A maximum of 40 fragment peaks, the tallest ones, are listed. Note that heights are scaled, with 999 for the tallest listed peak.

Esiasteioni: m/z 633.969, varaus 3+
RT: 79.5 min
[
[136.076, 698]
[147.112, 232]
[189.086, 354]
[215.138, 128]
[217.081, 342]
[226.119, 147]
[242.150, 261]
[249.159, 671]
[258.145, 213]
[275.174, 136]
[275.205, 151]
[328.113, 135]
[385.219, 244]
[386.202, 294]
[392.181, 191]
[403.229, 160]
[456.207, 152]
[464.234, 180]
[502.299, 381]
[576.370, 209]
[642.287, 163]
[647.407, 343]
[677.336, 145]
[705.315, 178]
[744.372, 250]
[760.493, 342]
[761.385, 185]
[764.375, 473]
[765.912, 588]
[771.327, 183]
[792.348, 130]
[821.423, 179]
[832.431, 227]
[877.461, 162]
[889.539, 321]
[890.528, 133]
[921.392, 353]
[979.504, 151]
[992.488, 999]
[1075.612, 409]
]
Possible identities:
* SEFDKNAEFAQMVQQK, probability 99%
Modified residues: none
Formula: C82H126N22O28S
Cleavages seen: 9 of 15
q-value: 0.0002
Measured neutral mass: 1898.885 Da
Order taken from the database: S1-E2, F3-A7, Q11-M12
Peak identities:
147.11: y(1)
189.09: a(2)
217.08: b(2)
258.15: y(2)-NH3
275.17: y(2)
385.22: y(3)-H2O
386.20: y(3)-NH3
403.23: y(3)
502.30: y(4)
744.37: y(6)-NH3
761.39: y(6)
792.35: b(7)
832.43: y(7)
921.39: b(8)
979.50: y(8)
Likely also present: AGLEPDDKWELASTLKK/3 at m/z 634.34, with b(3) 242.15, y(2) 275.21, y(5) 576.37, y(6) 647.41, y(7) 760.49, y(8) 889.54, y(9) 1075.61

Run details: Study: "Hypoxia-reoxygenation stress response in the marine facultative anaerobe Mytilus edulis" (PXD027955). The sample is from Mytilus edulis. Sample details: material: digestive gland mitochondria; extract: phosphoprotein enrichment; treatment: hypoxia-reoxygenation (10 min anoxia, 15 min reoxygenation). The proteins were cleaved with trypsin. MS used: Q Exactive.